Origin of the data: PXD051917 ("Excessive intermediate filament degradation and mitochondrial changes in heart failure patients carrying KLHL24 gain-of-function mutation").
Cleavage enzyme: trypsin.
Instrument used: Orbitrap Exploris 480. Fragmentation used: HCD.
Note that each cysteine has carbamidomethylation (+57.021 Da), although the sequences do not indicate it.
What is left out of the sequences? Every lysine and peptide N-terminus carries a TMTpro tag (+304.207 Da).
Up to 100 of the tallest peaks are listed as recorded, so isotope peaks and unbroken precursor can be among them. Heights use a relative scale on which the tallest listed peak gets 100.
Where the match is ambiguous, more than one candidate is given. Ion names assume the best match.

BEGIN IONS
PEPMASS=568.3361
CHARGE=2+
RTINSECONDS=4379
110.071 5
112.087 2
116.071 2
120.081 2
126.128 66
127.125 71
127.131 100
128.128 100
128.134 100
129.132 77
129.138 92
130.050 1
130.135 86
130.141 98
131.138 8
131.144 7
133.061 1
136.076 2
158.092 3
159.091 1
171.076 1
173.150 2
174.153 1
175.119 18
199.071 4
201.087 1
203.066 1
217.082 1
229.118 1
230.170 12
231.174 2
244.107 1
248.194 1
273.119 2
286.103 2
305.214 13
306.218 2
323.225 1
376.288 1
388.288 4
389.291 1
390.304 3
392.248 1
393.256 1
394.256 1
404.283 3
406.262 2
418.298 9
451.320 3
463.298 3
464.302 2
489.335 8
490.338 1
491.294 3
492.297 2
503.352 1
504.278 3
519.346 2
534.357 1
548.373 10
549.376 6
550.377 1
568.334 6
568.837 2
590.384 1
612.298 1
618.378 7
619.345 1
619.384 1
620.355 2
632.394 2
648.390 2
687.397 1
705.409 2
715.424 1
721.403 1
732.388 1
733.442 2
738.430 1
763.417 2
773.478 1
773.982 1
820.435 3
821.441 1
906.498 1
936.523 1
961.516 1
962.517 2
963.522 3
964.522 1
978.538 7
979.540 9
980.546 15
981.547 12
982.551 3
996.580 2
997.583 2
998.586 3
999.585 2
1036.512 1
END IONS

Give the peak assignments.
112.087 → R-NH3 immonium
126.128 → tag reporter
127.125 → tag reporter
127.131 → tag reporter
128.128 → tag reporter
128.134 → tag reporter
129.132 → tag reporter
129.138 → tag reporter
130.135 → tag reporter
130.141 → tag reporter
131.138 → tag reporter
131.144 → tag reporter
158.092 → y1-NH3
175.119 → y1
273.119 → y2-NH3
305.214 → tag ion
306.218 → tag ion isotope
376.288 → a1
404.283 → b1
503.352 → b2
504.278 → y4
568.334 → precursor++
568.837 → precursor++ isotope
632.394 → b3
715.424 → b4-H2O
732.388 → y6
733.442 → b4

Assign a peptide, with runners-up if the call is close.
VVETLDR
Chance of being right: 0.98

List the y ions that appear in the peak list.
y1, y4 and y6.

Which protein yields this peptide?
StAR-related lipid transfer protein 13 (STARD13, Q9Y3M8), residues 986 to 992.

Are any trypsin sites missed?
No missed sites.